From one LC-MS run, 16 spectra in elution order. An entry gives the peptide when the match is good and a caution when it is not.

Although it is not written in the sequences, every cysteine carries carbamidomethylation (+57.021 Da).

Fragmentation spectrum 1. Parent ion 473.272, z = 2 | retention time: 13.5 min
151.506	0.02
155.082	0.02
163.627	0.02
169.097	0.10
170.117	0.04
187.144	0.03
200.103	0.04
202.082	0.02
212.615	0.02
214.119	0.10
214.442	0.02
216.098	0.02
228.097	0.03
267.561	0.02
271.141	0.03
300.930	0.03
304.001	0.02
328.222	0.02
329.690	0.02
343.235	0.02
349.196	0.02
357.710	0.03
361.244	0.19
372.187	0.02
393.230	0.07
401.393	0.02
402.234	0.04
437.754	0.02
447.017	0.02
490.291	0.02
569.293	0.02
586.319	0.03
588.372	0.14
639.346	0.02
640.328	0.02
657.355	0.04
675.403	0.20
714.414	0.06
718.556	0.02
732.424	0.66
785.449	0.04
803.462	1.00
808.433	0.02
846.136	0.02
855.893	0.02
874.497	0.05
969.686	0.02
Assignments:
  803.462 y(7)
  732.424 y(6)
  675.403 y(5)
  361.244 y(2)
  588.372 y(4)
  214.119 b(3)
  393.230 y(7)-H2O^2
  714.414 y(6)-H2O
  874.497 y(8)
  200.103 int. AAG
  402.234 y(7)^2
  785.449 y(7)-H2O
  271.141 b(4)
  357.710 y(6)-H2O^2
  216.098 int. AGS
  343.235 y(2)-H2O
  372.187 int. GSNL
  437.754 y(8)^2
  328.222 int. LK[hydroxyisobutyryl]
  329.690 y(5)-NH3^2
  202.082 int. SN
Peptide matches:
  AAAGSNLK[hydroxyisobutyryl]K, 0.80
  AAAGSNLKK[hydroxyisobutyryl], 0.10
The doubt is over which residue is modified.
Neutral mass: 944.529 Da

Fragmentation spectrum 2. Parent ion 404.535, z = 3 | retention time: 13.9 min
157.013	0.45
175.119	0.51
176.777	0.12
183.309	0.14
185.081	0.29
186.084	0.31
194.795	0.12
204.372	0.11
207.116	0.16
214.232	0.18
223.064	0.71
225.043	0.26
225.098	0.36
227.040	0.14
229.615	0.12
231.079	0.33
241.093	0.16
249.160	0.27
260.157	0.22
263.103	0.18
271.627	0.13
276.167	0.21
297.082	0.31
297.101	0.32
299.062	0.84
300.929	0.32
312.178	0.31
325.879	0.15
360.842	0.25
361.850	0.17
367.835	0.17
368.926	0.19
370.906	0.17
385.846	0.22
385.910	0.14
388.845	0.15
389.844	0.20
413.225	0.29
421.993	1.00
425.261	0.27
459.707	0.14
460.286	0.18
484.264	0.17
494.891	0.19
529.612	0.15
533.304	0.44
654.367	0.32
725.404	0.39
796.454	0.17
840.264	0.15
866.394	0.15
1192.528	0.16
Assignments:
  175.119 y(1)
  725.404 y(7)
  654.367 y(6)
  413.225 y(3)
  276.167 y(2)
  263.103 b(2)
  484.264 y(4)
  207.116 y(3)^2
Peptide matches:
  FDSHAGIAHTR, 0.99
Bond coverage: 7 of 10 | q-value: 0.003 | Neutral mass: 1210.583 Da

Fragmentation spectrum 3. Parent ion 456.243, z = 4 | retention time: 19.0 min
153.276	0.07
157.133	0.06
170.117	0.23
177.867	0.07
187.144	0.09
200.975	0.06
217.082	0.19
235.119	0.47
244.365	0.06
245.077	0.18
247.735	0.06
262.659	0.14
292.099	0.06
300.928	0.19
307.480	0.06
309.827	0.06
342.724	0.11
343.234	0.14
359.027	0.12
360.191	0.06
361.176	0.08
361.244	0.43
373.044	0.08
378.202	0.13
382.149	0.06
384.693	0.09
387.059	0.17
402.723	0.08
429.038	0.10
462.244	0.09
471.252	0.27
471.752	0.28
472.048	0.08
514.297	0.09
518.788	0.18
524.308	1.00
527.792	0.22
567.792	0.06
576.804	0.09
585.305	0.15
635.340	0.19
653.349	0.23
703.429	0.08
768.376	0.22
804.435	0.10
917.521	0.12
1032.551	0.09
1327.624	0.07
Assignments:
  524.308 y(3)
  235.119 b(2)
  361.244 y(2)
  471.752 b(9)^2 isotope
  471.252 b(9)^2
  653.349 y(4)
  527.792 b(10)^2
  768.376 y(5)
  217.082 int. DE-CO
  635.340 y(4)-H2O
  518.788 b(10)-H2O^2
  245.077 int. DE
  585.305 b(11)^2
  262.659 y(3)^2
  343.234 y(2)-H2O
  378.202 int. YK[hydroxyisobutyryl]
  384.693 y(5)^2
  462.244 b(9)-H2O^2
Peptide matches:
  HPSKPHLSGLDEYK[hydroxyisobutyryl]K, 0.30
  HPSKPHLSGLDEYKK[hydroxyisobutyryl], 0.10
  none of these, 0.60
The doubt is over which residue is modified.
Neutral mass: 1820.943 Da

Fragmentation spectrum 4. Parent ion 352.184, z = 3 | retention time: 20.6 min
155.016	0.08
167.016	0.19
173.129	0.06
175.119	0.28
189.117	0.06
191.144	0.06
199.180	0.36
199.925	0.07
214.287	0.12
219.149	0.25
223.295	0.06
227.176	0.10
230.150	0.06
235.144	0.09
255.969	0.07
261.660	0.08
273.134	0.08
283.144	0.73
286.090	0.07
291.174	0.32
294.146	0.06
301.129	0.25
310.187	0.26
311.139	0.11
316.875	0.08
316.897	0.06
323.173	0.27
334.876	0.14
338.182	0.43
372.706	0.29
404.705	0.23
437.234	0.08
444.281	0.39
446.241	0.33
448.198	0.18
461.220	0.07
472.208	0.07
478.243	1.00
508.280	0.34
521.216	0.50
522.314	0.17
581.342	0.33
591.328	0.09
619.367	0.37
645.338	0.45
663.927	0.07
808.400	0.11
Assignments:
  478.243 y(6)^2
  645.338 y(4)
  444.281 y(3)-CH4SO
  508.280 y(3)
  581.342 y(4)-CH4SO
  446.241 y(6)-CH4SO^2
  291.174 y(4)-CH4SO^2
  372.706 y(5)-CH4SO^2
  323.173 y(4)^2
  219.149 a(2)
  404.705 y(5)^2
  448.198 int. FYH
  808.400 y(5)
  230.150 y(2)-CH4SO
  294.146 y(2)
Peptide matches:
  VFYHK[hydroxyisobutyryl]M[Oxidation]K, 0.75
  VFYHKM[Oxidation]K[hydroxyisobutyryl], 0.15
The doubt is over which residue is modified.
Neutral mass: 1053.530 Da

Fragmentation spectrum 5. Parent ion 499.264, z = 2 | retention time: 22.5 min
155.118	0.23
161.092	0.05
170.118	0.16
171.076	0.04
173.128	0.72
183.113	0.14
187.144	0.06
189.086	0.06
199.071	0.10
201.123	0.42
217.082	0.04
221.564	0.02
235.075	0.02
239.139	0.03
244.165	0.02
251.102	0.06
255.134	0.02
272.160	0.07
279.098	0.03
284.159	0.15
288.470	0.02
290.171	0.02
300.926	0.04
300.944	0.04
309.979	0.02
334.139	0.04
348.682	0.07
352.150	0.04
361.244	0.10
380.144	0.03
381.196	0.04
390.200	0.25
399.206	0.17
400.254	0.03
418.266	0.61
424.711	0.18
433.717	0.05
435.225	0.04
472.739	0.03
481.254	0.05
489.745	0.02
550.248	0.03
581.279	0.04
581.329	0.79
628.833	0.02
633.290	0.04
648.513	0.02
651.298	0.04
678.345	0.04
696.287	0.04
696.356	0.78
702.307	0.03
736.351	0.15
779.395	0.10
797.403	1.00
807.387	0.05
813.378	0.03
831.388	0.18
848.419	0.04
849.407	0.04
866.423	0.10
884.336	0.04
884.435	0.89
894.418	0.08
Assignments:
  797.403 y(6)
  884.435 y(7)
  581.329 y(4)
  696.356 y(5)
  173.128 a(2)
  418.266 y(3)
  201.123 b(2)
  390.200 y(6)-H2O^2
  399.206 y(6)^2
  284.159 b(3)-H2O
  183.113 b(2)-H2O
  866.423 y(7)-H2O
  199.071 int. TD-H2O
  779.395 y(6)-H2O
  361.244 y(2)
  272.160 int. GK[hydroxyisobutyryl]
  348.682 y(5)^2
  251.102 int. DY-CO
  189.086 int. ST
  433.717 y(7)-H2O^2
  161.092 int. ST-CO
  217.082 int. TD
  171.076 int. ST-H2O
  435.225 int. YGK[hydroxyisobutyryl]
  678.345 y(5)-H2O
  400.254 y(3)-H2O
  279.098 int. DY
  550.248 int. DYGK[hydroxyisobutyryl]
  380.144 int. TDY
  244.165 int. GK[hydroxyisobutyryl]-CO
Peptide matches:
  LSTDYGK[hydroxyisobutyryl]K, 0.75
  LSTDYGKK[hydroxyisobutyryl], 0.15
The doubt is over which residue is modified.
Neutral mass: 996.513 Da

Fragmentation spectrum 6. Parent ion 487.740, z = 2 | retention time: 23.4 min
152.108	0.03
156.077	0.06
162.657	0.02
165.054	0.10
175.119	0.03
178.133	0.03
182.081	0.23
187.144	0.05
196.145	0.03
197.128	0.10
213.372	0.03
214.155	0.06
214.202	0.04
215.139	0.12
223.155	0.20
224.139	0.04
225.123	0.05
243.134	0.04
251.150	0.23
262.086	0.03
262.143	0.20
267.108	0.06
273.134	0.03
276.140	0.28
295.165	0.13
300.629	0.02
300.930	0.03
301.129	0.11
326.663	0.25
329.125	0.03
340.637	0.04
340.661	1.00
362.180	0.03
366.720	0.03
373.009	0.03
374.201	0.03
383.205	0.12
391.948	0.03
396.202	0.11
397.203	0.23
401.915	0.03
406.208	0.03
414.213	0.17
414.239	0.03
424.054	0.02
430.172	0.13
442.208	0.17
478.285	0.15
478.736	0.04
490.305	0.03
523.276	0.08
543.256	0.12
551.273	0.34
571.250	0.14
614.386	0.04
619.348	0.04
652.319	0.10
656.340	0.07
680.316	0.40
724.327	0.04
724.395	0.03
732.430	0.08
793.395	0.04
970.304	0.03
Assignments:
  340.661 b(5)^2
  680.316 b(5)
  551.273 b(4)
  276.140 b(4)^2
  251.150 b(2)
  397.203 b(6)^2
  182.081 y(1)
  223.155 a(2)
  414.213 b(3)
  430.172 int. YHE
  295.165 y(2)
  543.256 y(4)-H2O
  215.139 int. EL-CO
  396.202 b(3)-H2O
  301.129 int. YH
  652.319 a(5)
  523.276 a(4)
  267.108 int. HE
  225.123 int. EL-H2O
  724.327 y(5)
  478.736 prec-H2O^2
  793.395 b(6)
  243.134 int. EL
  273.134 int. YH-CO
Peptide matches:
  HLYHELY, 0.90
Bond coverage: 5 of 6 | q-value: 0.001 | Neutral mass: 973.465 Da

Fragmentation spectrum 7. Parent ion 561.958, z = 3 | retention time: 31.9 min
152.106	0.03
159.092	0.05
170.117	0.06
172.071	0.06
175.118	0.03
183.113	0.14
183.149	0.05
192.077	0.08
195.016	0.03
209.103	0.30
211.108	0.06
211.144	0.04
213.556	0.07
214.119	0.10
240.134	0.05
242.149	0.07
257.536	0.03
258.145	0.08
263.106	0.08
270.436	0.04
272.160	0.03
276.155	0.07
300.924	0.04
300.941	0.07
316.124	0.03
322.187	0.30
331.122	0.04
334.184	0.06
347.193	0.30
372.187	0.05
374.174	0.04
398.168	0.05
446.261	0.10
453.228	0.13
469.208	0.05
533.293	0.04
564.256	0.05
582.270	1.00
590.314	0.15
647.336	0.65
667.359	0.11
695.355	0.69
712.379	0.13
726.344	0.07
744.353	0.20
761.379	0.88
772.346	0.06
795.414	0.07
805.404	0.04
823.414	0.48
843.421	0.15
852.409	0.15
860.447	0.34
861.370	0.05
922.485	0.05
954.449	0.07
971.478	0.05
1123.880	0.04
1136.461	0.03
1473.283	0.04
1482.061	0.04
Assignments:
  582.270 b(5)
  761.379 y(8)
  695.355 b(6)
  647.336 y(7)
  823.414 b(7)
  860.447 y(9)
  322.187 b(3)
  347.193 y(3)
  209.103 b(2)
  744.353 y(8)-NH3
  843.421 y(9)-NH3
  590.314 y(6)
  453.228 b(4)
  667.359 a(6)
  446.261 y(4)
  214.119 int. VN
  258.145 y(2)-H2O
  795.414 a(7)
  276.155 y(2)
  242.149 int. IQ
  172.071 int. NG
  564.256 b(5)-H2O
  971.478 y(10)-NH3
  922.485 b(8)
  372.187 y(8)-H2O^2
  374.174 int. LME
  533.293 y(5)
  805.404 b(7)-H2O
  316.124 int. NGGS
Peptide matches:
  AHLMEIQVNGGSVAEK at M+1, 0.99
Bond coverage: 13 of 15 | Neutral mass: 1682.852 Da (M+1 peak)

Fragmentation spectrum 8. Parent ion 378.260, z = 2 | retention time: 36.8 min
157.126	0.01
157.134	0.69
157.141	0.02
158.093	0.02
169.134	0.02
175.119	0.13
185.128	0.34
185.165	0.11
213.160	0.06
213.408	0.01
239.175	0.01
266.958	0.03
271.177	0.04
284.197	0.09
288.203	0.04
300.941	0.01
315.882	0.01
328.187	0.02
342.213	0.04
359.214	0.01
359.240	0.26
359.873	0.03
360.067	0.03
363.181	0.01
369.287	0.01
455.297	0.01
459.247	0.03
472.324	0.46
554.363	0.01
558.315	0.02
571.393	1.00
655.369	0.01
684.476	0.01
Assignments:
  571.393 y(5)
  157.134 a(2)
  472.324 y(4)
  185.128 b(2)
  359.240 y(3)
  175.119 y(1)
  185.165 int. IV-CO
  284.197 b(3)
  213.160 int. IV
  271.177 y(2)-NH3
  288.203 y(2)
  342.213 y(3)-NH3
  158.093 y(1)-NH3
  684.476 y(6)
  554.363 y(5)-NH3
  455.297 y(4)-NH3
Peptide matches:
  AIVLAIR, 0.90
Bond coverage: 6 of 6 | Neutral mass: 754.505 Da

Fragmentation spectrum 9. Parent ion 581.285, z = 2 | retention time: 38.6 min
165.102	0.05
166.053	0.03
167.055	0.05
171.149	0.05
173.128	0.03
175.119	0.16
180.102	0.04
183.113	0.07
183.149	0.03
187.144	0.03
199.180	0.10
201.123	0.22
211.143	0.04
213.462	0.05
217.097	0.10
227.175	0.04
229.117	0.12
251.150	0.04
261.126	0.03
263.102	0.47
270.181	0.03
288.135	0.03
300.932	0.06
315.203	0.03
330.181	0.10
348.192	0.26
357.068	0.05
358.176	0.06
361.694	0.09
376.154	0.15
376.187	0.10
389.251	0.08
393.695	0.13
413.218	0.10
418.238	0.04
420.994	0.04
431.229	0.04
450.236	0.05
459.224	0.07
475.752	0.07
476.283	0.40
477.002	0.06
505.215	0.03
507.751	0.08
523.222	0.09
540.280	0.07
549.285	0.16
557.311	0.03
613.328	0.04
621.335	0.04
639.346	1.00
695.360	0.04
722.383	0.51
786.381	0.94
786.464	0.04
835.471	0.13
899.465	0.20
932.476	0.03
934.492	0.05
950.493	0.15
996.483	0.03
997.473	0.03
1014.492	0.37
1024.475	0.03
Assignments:
  639.346 y(4)
  786.381 y(5)
  722.383 y(5)-CH4SO
  263.102 b(2)
  476.283 y(3)
  1014.492 y(7)
  348.192 a(3)
  201.123 int. DL-CO
  899.465 y(6)
  175.119 y(1)
  549.285 prec-CH4SO^2
  376.154 int. DLM[Oxidation]
  950.493 y(7)-CH4SO
  835.471 y(6)-CH4SO
  393.695 y(5)^2
  229.117 int. DL
  376.187 b(3)
  361.694 y(5)-CH4SO^2
  523.222 b(4)
  507.751 y(7)^2
  389.251 y(2)
  475.752 y(7)-CH4SO^2
  459.224 b(4)-CH4SO
  358.176 b(3)-H2O
  450.236 y(6)^2
  418.238 y(6)-CH4SO^2
  621.335 y(4)-H2O
  505.215 b(4)-H2O
  996.483 y(7)-H2O
  261.126 int. LM[Oxidation]
  997.473 y(7)-NH3
Peptide matches:
  FDLM[Oxidation]YSK[hydroxyisobutyryl]R, 0.90
Bond coverage: 7 of 7 | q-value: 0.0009 | Neutral mass: 1160.555 Da

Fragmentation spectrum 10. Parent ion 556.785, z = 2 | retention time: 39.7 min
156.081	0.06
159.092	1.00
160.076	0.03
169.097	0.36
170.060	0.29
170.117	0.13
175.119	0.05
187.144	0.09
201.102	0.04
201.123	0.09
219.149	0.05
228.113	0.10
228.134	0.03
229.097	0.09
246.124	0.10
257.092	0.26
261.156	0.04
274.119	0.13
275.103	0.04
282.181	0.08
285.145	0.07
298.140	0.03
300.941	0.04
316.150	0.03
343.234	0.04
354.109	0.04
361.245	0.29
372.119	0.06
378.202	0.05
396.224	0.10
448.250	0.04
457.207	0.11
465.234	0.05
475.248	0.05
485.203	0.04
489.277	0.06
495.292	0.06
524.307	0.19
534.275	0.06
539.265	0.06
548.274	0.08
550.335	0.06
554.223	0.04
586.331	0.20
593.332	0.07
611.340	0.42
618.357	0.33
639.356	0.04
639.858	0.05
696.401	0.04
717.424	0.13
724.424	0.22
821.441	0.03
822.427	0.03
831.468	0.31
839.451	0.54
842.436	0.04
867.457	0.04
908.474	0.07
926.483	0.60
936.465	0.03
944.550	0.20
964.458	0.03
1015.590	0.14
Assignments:
  159.092 imm W
  926.483 y(7)
  839.451 y(6)
  611.340 y(4)
  361.245 y(2)
  724.424 y(5)
  524.307 y(3)
  274.119 b(2)
  246.124 a(2)
  201.123 int. LS
  548.274 prec-NH3^2
  908.474 y(7)-H2O
  593.332 y(4)-H2O
  378.202 int. YK[hydroxyisobutyryl]
  465.234 int. SYK[hydroxyisobutyryl]
  343.234 y(2)-H2O
  821.441 y(6)-H2O
  298.140 int. SDL-H2O
  316.150 int. SDL
  822.427 y(6)-NH3
Peptide matches:
  WSDLSYK[hydroxyisobutyryl]K, 0.85
  none of these, 0.15
Bond coverage: 6 of 7 | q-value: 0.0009 | Neutral mass: 1111.555 Da

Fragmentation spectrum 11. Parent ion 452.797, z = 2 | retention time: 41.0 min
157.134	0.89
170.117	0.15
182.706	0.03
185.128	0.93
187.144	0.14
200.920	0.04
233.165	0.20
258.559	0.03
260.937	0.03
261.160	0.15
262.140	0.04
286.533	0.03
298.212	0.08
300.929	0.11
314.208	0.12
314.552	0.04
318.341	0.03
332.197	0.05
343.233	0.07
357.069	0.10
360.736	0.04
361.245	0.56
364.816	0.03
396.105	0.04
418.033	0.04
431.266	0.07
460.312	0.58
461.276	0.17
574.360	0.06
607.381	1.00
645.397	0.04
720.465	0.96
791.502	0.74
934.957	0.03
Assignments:
  607.381 y(4)
  720.465 y(5)
  185.128 b(2)
  157.134 a(2)
  791.502 y(6)
  460.312 y(3)
  361.245 y(2)
  233.165 int. IF-CO
  461.276 int. FVK[hydroxyisobutyryl]
  261.160 int. IF
  314.208 int. VK[hydroxyisobutyryl]
  298.212 b(3)
  431.266 int. AIFV
  343.233 y(2)-H2O
  574.360 int. IFVK[hydroxyisobutyryl]
  332.197 int. AIF
  360.736 y(5)^2
Peptide matches:
  IAIFVK[hydroxyisobutyryl]K, 0.40
  LAIFVK[hydroxyisobutyryl]K, 0.40
  none of these, 0.20
Mass alone cannot separate the I and L versions.
Neutral mass: 903.579 Da

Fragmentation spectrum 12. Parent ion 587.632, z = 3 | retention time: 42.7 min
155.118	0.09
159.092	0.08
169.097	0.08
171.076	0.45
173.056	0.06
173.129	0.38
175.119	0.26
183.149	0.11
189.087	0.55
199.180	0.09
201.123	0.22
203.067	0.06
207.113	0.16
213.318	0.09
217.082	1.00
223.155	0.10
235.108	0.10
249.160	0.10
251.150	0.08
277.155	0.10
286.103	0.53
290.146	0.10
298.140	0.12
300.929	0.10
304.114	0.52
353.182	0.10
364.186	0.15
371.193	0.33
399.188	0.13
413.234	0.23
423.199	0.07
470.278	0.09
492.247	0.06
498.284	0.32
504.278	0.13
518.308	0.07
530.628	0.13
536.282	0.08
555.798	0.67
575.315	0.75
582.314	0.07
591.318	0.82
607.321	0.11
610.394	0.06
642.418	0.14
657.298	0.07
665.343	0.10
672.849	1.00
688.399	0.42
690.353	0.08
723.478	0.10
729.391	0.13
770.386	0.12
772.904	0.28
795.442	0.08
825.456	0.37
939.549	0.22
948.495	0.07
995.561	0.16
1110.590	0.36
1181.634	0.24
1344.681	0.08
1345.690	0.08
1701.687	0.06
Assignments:
  217.082 b(2)
  672.849 y(11)^2
  591.318 y(10)^2
  575.315 y(4)
  555.798 y(9)^2
  189.087 a(2)
  286.103 b(3)-H2O
  304.114 b(3)
  688.399 y(5)
  173.129 int. SL-CO
  825.456 y(6)
  1110.590 y(9)
  498.284 y(8)^2
  772.904 y(13)^2
  175.119 y(1)
  1181.634 y(10)
  413.234 y(6)^2
  201.123 int. SL
  995.561 y(8)
  207.113 int. YA-CO
  364.186 int. SLY
  504.278 y(3)
  399.188 b(4)-H2O
  729.391 y(12)^2
  235.108 int. YA
  290.146 y(2)
  277.155 int. LY
  223.155 int. LH-CO
  249.160 int. LY-CO
  251.150 int. LH
  1345.690 y(11) isotope
  1344.681 y(11)
  582.314 y(10)-H2O^2
  423.199 int. N[Deamidated]GLH
  203.067 int. DS
  173.056 int. N[Deamidated]G
Peptide matches:
  TDSLYAN[Deamidated]GLHIAK[hydroxyisobutyryl]DR, 0.90
Bond coverage: 12 of 14 | Neutral mass: 1759.874 Da

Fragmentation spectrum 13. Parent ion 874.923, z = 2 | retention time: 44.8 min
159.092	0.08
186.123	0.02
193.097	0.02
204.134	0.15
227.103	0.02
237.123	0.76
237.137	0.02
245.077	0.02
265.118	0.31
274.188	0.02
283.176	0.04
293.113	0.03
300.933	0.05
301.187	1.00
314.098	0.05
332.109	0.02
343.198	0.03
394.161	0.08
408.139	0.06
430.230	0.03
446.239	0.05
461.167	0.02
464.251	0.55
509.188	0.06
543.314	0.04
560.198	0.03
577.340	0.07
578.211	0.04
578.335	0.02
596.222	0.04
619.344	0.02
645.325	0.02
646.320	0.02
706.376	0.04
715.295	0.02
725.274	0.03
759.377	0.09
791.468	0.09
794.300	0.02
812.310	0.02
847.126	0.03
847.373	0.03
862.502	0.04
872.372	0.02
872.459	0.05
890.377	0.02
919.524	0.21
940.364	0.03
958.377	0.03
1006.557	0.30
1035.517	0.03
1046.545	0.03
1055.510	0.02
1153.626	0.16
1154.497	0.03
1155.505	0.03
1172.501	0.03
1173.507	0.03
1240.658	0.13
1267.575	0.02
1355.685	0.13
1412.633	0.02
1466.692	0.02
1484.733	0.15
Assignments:
  301.187 y(3)
  237.123 a(2)
  464.251 y(4)
  265.118 b(2)
  1006.557 y(9)
  919.524 y(8)
  1153.626 y(10)
  1484.733 y(13)
  204.134 y(2)
  1240.658 y(11)
  1355.685 y(12)
  791.468 y(6)
  394.161 b(3)
  577.340 y(5)
  408.139 int. YED
  509.188 b(4)
  314.098 int. EDS-H2O
  446.239 y(4)-H2O
  283.176 y(3)-H2O
  578.211 b(5)-H2O
  862.502 y(7)
  596.222 b(5)
  1155.505 b(10)-H2O isotope
  940.364 b(9)-H2O
  958.377 b(9)
  343.198 int. GAK[hydroxyisobutyryl]
  430.230 int. SGAK[hydroxyisobutyryl]
  293.113 int. YE
  1173.507 b(10) isotope
  1172.501 b(10)
  1154.497 b(10)-H2O
  725.274 b(6)-H2O
  245.077 int. ED
  186.123 y(2)-H2O
  1267.575 b(11)-H2O
  812.310 b(7)-H2O
  332.109 int. EDS
Peptide matches:
  TYEDSFSGAK[hydroxyisobutyryl]IYPGK, 0.90
Bond coverage: 12 of 14 | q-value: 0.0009 | Neutral mass: 1747.831 Da

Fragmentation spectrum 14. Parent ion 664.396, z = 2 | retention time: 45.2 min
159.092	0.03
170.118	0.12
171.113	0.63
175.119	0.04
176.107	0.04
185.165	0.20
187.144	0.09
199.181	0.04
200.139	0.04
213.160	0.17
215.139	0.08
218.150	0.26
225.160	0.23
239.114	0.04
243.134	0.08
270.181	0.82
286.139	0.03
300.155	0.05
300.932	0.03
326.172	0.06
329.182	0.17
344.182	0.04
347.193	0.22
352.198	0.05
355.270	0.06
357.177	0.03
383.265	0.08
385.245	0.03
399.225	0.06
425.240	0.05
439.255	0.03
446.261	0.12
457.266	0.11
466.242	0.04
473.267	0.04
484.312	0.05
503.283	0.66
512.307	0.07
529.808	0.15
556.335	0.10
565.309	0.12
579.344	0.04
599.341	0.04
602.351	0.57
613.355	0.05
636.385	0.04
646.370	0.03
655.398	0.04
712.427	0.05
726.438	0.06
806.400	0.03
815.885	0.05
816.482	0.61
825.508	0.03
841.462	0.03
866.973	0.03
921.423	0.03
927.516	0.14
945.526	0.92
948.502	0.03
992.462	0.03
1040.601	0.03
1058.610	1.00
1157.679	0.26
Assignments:
  1058.610 y(9)
  945.526 y(8)
  270.181 b(3)
  503.283 y(5)
  171.113 b(2)
  816.482 y(7)
  602.351 y(6)
  218.150 y(2)
  1157.679 y(10)
  347.193 y(3)
  185.165 int. IV-CO
  329.182 y(3)-H2O
  213.160 int. IV
  529.808 y(9)^2
  927.516 y(8)-H2O
  446.261 y(4)
  457.266 int. LEK[hydroxyisobutyryl]
  556.335 int. VLEK[hydroxyisobutyryl]
  243.134 int. LE
  215.139 int. LE-CO
  383.265 b(4)
  512.307 b(5)
  726.438 b(6)
  355.270 a(4)
  326.172 int. EK[hydroxyisobutyryl]-H2O
  484.312 a(5)
  300.155 int. VEA
  473.267 y(8)^2
  200.139 y(2)-H2O
  579.344 y(10)^2
  344.182 int. EK[hydroxyisobutyryl]
  357.177 int. GVEA
  286.139 int. GVE
  439.255 int. LEK[hydroxyisobutyryl]-H2O
  1040.601 y(9)-H2O
  825.508 b(7)
Peptide matches:
  GIVLEK[hydroxyisobutyryl]VGVEAK, 0.90
Bond coverage: 9 of 11 | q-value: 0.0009 | Neutral mass: 1326.777 Da

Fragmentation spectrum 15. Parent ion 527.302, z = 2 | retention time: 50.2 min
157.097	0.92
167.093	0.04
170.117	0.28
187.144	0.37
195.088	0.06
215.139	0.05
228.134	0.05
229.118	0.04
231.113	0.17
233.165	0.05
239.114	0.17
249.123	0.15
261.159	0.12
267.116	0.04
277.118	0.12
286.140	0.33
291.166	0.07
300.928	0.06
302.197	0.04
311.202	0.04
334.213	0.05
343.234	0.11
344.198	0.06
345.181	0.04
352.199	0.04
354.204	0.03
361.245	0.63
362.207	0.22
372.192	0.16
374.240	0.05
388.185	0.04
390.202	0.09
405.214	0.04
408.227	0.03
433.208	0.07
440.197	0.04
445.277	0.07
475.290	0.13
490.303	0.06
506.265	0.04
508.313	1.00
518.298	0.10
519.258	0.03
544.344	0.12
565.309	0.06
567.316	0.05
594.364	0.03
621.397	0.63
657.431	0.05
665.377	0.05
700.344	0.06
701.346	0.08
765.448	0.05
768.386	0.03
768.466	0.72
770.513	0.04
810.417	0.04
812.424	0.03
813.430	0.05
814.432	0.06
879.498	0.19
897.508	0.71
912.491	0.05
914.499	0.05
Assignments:
  508.313 y(3)
  157.097 b(2)
  768.466 y(5)
  897.508 y(6)
  621.397 y(4)
  361.245 y(2)
  286.140 b(3)
  362.207 int. FK[hydroxyisobutyryl]
  879.498 y(6)-H2O
  372.192 int. EFL-H2O
  249.123 int. EF-CO
  475.290 int. LFK[hydroxyisobutyryl]
  277.118 int. EF
  261.159 int. FL
  343.234 y(2)-H2O
  518.298 prec-H2O^2
  390.202 int. EFL
  433.208 b(4)
  490.303 y(3)-H2O
  233.165 int. FL-CO
  334.213 int. FK[hydroxyisobutyryl]-CO
  311.202 y(4)^2
  405.214 a(4)
  229.118 int. VE
  408.227 int. FLF
Peptide matches:
  GVEFLFK[hydroxyisobutyryl]K, 0.75
  GVEFLFKK[hydroxyisobutyryl], 0.15
The doubt is over which residue is modified.
Neutral mass: 1052.589 Da

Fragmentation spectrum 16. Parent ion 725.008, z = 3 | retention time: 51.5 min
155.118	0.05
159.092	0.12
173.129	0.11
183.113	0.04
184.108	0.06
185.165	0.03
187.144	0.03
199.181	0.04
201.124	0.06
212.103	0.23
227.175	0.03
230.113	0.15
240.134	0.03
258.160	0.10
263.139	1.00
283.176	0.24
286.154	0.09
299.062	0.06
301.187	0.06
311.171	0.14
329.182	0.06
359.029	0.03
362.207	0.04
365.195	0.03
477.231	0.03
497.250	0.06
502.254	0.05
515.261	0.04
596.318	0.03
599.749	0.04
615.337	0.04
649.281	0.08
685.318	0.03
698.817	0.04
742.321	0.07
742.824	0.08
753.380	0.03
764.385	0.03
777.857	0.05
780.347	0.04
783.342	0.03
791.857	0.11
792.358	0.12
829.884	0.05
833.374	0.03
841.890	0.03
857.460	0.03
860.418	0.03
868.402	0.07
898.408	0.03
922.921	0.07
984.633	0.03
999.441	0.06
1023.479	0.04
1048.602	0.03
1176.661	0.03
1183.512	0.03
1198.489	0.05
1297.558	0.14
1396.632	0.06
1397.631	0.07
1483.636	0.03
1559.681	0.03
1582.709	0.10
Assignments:
  263.139 y(2)
  212.103 b(3)-H2O
  230.113 b(3)
  311.171 b(4)-H2O
  159.092 imm W
  173.129 int. TV-CO
  258.160 int. VW-CO
  286.154 int. VW
  922.921 y(14)^2
  301.187 a(4)
  201.124 int. TV
  497.250 b(5)-H2O
  329.182 b(4)
  502.254 int. HHQV
  829.884 y(13)^2
  515.261 b(5)
  362.207 y(3)
  780.347 y(12)^2
  183.113 int. TV-H2O
  764.385 y(6)
  596.318 b(6)-H2O
  365.195 int. HQV
  1559.681 y(12)
  833.374 b(14)-H2O^2
Peptide matches:
  AGTVWVNCYNMLHHQVPF, 0.90
Bond coverage: 7 of 17 | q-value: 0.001 | Neutral mass: 2172.002 Da

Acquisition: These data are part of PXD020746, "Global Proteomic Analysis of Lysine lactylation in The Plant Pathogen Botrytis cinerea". Proteome-wide survey of lysine lactylation in the necrotrophic plant pathogen Botrytis cinerea. Mycelial proteins from a pooled set of cultures were digested, lactylated peptides were enriched with a pan anti-lactyllysine antibody and identified by LC-MS/MS; there is no comparison between conditions. The sample: organism: Botrytis cinerea; strain: B05.10; material: mycelium; genotype: wild type; medium: YEPD; extract: anti-lactyllysine enriched tryptic peptides. Digested with trypsin. Spectra were acquired by HCD fragmentation; the instrument was Q Exactive HF.